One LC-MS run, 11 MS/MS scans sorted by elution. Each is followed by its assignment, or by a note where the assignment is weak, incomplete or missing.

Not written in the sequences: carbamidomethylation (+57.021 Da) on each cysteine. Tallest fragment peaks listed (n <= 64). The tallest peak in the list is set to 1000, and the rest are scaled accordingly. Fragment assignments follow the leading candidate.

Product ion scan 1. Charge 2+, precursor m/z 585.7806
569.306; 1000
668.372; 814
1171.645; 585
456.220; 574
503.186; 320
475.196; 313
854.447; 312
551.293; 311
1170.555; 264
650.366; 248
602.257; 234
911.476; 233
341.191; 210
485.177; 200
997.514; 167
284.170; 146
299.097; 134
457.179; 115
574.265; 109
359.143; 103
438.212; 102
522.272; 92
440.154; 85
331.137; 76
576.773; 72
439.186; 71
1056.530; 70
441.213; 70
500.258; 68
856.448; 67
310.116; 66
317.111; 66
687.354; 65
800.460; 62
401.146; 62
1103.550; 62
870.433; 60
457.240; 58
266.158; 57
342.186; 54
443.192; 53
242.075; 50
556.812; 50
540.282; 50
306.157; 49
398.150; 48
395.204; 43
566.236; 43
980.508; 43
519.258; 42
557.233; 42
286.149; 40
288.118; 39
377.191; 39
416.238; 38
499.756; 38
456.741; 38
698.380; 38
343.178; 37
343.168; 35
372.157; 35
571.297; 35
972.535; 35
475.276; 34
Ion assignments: 284.17 y2, 341.19 y3, 456.22 y4, 569.31 y5, 668.37 y6, 854.45 y7, 911.48 y8, 499.76 y9^2, 317.11 b4, 503.19 b5, 602.26 b6, 438.21 y4-18, 439.19 y4-17, 980.51 y9-18, 519.26 y10-18^2, 242.08 b3-18, 299.10 b4-18, 485.18 b5-18, 475.20 a5, 574.27 a6, 576.77 precursor-18^2, 1170.56 precursor, 310.12 internal N(+0.98)GH, 331.14 internal SGW, 343.18 internal GWV
Top candidate: DGSGWVLN(+0.98)GHK [99%]
Intensity explained: 63%
Bond coverage: 8 of 10
Protein match: Acyl-CoA dehydrogenase, short-chain specific (CCNA_01369, A0A0H3C7X5)
Position in protein: 144-154
Order taken from the database: D1-G2, H10-K11

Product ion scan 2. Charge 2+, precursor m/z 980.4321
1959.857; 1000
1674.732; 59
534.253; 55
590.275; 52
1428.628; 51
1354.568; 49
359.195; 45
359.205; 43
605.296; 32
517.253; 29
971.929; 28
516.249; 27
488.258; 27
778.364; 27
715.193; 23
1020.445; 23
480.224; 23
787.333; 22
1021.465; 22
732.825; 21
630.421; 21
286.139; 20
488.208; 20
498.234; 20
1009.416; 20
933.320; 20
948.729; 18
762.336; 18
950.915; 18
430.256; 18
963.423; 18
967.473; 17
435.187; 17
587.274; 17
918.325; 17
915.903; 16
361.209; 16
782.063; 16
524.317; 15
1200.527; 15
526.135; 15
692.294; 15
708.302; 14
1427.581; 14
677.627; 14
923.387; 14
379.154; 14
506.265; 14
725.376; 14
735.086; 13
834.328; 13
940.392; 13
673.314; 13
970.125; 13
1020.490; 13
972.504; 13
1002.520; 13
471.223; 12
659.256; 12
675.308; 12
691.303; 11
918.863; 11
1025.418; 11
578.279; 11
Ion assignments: 359.21 y3, 590.28 y5, 1020.45 y10, 787.33 y15^2, 1674.73 y16, 915.90 y18^2, 286.14 b3, 534.25 b5, 605.30 b6, 940.39 b9, 673.31 y6-18, 516.25 b5-18, 587.27 b6-18, 923.39 b9-17, 1009.42 b10-18, 971.93 precursor-17^2
Top candidate: EGVTFAN(+0.98)GYSGNATCAPSR [80%]; alternatively other [20%]

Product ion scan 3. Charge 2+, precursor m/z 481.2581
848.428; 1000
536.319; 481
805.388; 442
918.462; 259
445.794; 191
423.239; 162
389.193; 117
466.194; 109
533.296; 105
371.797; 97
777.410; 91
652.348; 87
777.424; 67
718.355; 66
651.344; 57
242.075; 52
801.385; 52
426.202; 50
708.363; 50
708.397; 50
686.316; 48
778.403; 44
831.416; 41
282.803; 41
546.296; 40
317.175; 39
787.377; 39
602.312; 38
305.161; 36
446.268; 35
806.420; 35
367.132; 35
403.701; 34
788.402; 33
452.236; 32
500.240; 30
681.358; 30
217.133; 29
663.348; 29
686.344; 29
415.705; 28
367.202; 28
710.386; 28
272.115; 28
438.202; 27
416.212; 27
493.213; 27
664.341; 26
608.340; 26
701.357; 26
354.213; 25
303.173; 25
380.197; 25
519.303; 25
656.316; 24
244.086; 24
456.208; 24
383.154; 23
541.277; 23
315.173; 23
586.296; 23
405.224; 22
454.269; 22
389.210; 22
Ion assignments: 423.24 y3, 536.32 y4, 651.34 y5, 708.36 y6, 389.19 y7^2, 848.43 y8, 426.20 b5, 305.16 y2-17, 405.22 y3-18, 317.18 y5-18^2, 380.20 y7-18^2, 831.42 y8-17, 415.71 y8-18^2, 242.08 internal S(-18.01)GD
Top candidate: LAS(-18.01)GDLTFR [90%]
Intensity explained: 44%
Bond coverage: 6 of 8
Protein match: Chemoreceptor McpA (mcpA, Q00986)
Position in protein: 313-321
Order taken from the database: T7-R9

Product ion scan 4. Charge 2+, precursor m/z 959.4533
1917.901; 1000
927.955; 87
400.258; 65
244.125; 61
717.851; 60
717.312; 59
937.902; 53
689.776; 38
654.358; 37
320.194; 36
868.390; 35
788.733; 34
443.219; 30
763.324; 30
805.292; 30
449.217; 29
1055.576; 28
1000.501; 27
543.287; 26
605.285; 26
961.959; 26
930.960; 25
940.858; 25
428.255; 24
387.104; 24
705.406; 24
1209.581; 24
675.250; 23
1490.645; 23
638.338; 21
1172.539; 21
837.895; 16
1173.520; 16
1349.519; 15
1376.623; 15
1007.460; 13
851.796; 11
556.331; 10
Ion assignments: 443.22 y3, 1172.54 y10, 1376.62 y12, 1490.65 y13, 837.90 y15^2, 244.13 b3, 428.26 b5, 400.26 a5, 1917.90 precursor
Top candidate: SGVAINGFEGGQ(+0.98)M(+15.99)PLHMR [50%]; alternatively SGVAIN(+0.98)GFEGGQM(+15.99)PLHMR [15%]; alternatively other [35%]

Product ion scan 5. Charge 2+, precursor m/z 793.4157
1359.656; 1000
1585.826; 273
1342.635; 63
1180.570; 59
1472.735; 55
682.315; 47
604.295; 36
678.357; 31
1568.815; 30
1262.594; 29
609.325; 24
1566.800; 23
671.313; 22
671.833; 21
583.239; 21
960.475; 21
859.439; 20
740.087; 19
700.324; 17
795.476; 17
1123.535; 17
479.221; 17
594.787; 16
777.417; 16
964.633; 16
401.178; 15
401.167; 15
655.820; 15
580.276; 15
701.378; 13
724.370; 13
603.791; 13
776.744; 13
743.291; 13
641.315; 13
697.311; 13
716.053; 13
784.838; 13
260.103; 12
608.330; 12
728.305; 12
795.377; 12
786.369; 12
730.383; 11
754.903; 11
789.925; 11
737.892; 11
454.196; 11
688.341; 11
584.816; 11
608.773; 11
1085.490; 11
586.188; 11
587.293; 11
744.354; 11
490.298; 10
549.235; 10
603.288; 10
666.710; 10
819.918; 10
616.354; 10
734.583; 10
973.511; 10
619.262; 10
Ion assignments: 678.36 y6, 777.42 y7, 603.29 y11^2, 1262.59 y12, 1359.66 y13, 1472.74 y14, 594.79 y11-17^2, 1342.64 y13-17, 671.31 y13-18^2, 1585.83 precursor, 603.79 y11^2 iso1
Top candidate: ILPGT(-18.01)DTEVANAFQK [15%]; alternatively ILPGTDT(-18.01)EVANAFQK [15%]; alternatively ILPGTD(-18.01)TEVANAFQK [5%]; alternatively ILPGTDTE(-18.01)VANAFQK [5%]; alternatively other [60%]

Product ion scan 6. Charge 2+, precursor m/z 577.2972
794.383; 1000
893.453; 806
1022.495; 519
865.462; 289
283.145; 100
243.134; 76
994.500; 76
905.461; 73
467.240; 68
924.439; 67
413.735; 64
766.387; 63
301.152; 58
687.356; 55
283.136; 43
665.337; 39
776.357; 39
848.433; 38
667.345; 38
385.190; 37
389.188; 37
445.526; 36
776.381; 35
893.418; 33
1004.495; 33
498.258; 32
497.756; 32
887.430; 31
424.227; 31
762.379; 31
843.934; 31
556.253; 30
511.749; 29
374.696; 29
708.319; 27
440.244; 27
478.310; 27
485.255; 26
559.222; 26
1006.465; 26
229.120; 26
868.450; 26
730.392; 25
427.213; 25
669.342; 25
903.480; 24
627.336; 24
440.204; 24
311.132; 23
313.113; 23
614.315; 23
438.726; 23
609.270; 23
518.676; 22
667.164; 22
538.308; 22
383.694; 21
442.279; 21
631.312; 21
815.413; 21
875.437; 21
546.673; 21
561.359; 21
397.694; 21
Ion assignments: 687.36 y6, 467.24 b3, 665.34 b5, 794.38 b6, 397.69 b6^2, 893.45 b7, 1022.50 b8, 511.75 b8^2, 243.13 y2-18, 669.34 y6-18, 875.44 b7-18, 283.15 a2, 766.39 a6, 865.46 a7, 994.50 a8, 229.12 internal EV
Top candidate: YFRPTEVEL [98%]
Intensity explained: 68%
Bond coverage: 5 of 8
Protein match: GDP-mannose 4,6-dehydratase (gmd, A0A0H3C5Y5)
Position in protein: 306-314
Order taken from the database: Y1-R3, P4-T5

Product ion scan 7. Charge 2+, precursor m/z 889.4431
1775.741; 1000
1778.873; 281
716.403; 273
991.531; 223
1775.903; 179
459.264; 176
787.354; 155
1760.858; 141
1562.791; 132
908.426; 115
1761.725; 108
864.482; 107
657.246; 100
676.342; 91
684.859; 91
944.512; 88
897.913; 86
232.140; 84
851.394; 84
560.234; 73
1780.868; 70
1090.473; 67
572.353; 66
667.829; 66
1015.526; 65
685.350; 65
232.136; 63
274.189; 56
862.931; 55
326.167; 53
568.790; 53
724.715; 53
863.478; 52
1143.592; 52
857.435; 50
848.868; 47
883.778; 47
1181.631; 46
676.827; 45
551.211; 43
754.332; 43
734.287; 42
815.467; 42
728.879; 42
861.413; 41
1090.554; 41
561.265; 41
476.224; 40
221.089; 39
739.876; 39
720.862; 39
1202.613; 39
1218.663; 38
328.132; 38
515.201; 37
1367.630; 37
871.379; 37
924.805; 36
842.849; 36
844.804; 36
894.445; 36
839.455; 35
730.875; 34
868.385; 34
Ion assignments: 232.14 y2, 459.26 y4, 572.35 y5, 716.40 y7, 863.48 y8, 991.53 y9, 1218.66 y11, 1562.79 y14, 560.23 b5, 787.35 b7, 657.25 b6-17
Top candidate: SQSQ(+0.98)QNIQFGSLNIGR [50%]; alternatively SQSQQ(+0.98)NIQFGSLNIGR [45%]
Protein match: TonB dependent receptor (CCNA_03615, A0A0H3CDK2)
Position in protein: 224-239

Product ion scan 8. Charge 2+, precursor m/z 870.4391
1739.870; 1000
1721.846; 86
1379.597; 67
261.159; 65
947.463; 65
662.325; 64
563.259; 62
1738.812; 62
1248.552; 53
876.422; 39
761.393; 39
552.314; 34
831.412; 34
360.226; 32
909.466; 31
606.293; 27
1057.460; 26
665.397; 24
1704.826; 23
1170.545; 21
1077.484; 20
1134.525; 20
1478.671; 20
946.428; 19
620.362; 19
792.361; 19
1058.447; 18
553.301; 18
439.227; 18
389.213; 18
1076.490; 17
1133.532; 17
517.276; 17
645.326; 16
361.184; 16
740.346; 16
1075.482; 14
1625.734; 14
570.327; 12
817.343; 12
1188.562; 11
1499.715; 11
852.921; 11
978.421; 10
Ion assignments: no assignments
Top candidate: no reliable match

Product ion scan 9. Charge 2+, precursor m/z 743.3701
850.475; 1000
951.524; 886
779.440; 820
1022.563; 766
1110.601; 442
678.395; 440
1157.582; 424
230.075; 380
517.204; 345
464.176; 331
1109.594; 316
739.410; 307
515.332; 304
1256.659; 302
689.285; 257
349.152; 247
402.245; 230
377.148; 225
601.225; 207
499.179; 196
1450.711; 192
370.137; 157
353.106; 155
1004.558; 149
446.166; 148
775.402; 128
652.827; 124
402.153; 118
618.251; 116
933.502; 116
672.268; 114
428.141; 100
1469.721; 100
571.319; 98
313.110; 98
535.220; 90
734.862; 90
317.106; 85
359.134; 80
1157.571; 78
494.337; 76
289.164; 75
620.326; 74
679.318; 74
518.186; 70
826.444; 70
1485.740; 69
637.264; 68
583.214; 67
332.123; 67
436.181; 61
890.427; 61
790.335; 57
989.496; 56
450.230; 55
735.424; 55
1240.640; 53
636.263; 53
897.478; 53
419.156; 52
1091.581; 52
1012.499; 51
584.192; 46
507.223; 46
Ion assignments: 289.16 y2, 402.25 y3, 515.33 y4, 678.40 y5, 779.44 y6, 850.48 y7, 951.52 y8, 1022.56 y9, 1109.59 y10, 1256.66 y11, 230.08 b2, 377.15 b3, 464.18 b4, 535.22 b5, 636.26 b6, 933.50 y8-18, 1004.56 y9-18, 1091.58 y10-18, 620.33 y11-17^2, 359.13 b3-18, 446.17 b4-18, 517.20 b5-18, 518.19 b5-17, 618.25 b6-18, 689.29 b7-18, 790.34 b8-18, 349.15 a3, 436.18 a4, 507.22 a5, 734.86 precursor-17^2, 1485.74 precursor
Top candidate: N(+0.98)NFSATATYLLNR [75%]; alternatively NN(+0.98)FSATATYLLNR [25%]
Protein match: Beta-barrel porin type 2 (CCNA_00162, A0A0H3C3X1)
Position in protein: 373-385

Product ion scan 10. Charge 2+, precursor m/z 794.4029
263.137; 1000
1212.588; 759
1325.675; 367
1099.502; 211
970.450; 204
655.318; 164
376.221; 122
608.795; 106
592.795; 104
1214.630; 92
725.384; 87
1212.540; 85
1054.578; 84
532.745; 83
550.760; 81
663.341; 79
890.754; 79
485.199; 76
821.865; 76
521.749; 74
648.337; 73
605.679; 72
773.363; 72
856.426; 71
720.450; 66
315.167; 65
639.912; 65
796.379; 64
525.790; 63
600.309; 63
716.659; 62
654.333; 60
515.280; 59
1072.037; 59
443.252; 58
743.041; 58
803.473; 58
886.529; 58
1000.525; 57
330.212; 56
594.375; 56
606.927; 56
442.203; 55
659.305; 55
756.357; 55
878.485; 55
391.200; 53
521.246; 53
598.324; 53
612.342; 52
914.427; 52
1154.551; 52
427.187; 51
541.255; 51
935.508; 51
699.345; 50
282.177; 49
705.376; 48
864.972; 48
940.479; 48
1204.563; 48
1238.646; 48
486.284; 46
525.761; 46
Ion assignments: 263.14 y2, 376.22 y3, 1214.63 y10, 659.31 b7, 756.36 b8, 970.45 b10, 1099.50 b11, 1212.59 b12, 1325.68 b13, 663.34 b13^2, 485.20 b6-18, 654.33 b13-18^2
Top candidate: GGASTERPVDELLPF [99%]
Intensity explained: 48%
Bond coverage: 7 of 14
Protein match: SalR-family ligand-binding transcriptional regulator (CCNA_02401, A0A0H3CAD0)
Position in protein: 323-337
Order taken from the database: G1-T5, E6-R7, V9-D10, P14-F15

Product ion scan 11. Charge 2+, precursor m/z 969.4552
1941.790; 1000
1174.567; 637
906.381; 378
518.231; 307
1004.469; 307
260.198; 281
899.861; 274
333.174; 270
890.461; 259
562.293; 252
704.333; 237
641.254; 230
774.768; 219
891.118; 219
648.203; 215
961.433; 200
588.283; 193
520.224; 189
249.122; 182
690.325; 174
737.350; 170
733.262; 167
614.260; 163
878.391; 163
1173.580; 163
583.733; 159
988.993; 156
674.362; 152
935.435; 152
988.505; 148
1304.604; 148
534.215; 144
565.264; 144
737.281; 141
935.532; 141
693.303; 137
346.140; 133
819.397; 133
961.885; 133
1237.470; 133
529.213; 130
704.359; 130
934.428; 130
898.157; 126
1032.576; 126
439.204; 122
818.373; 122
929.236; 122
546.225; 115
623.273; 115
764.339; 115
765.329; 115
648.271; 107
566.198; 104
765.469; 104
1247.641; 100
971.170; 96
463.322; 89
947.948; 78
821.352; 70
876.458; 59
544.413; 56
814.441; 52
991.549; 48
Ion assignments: 333.17 y3, 690.33 y6, 818.37 y7, 1004.47 y8, 1174.57 y10, 346.14 b3, 546.23 b5, 693.30 b6, 764.34 b7, 821.35 b8, 934.43 b9, 935.44 b9 iso1
Top candidate: MVDAEFAGIWQQ(+0.98)VEADK [90%]
Intensity explained: 21%
Bond coverage: 9 of 16
Protein match: Trigger factor (tig, B8GX17)
Position in protein: 312-328
Order taken from the database: M1-D3, A4-E5, Q12-E14, A15-K17

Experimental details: The material is from Caulobacter vibrioides NA1000. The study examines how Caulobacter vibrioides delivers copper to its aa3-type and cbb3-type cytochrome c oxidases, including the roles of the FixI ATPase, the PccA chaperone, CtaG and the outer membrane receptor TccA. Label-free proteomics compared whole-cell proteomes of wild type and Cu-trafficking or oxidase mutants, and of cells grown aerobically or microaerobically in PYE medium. Conditions of this sample: strain: NA1000; material: whole cells. The peptides result from digestion with trypsin. For these measurements the instrument was timsTOF Pro.